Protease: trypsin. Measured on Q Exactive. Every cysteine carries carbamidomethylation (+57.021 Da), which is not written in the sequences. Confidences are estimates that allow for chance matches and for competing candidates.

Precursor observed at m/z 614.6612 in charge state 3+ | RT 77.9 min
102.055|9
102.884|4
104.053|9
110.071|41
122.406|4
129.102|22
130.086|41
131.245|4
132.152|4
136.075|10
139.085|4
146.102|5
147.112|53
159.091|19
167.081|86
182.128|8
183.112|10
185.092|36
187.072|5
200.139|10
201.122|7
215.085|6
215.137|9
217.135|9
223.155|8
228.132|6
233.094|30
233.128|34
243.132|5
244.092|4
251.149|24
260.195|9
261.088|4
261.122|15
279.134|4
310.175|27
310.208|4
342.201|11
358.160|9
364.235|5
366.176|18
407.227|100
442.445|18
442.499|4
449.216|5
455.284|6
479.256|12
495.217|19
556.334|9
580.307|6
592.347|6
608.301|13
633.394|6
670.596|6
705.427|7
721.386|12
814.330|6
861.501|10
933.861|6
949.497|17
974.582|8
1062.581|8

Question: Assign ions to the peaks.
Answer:
102.055 → a1
104.053 → immonium M
110.071 → immonium H
129.102 → y1-H2O
130.086 → y1-NH3
136.075 → immonium Y
147.112 → y1
233.094 → a2
261.088 → b2
310.175 → y2
342.201 → internal LID
358.160 → internal LED
364.235 → internal LHL
366.176 → internal DLH
407.227 → y3
455.284 → internal LIDL
479.256 → internal DLHL
495.217 → internal EDLH
556.334 → y9(2+)
633.394 → y5
861.501 → y7
974.582 → y8

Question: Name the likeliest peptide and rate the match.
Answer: EMLEDLHLIDLLPYK (0.99)

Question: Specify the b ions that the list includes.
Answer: b2.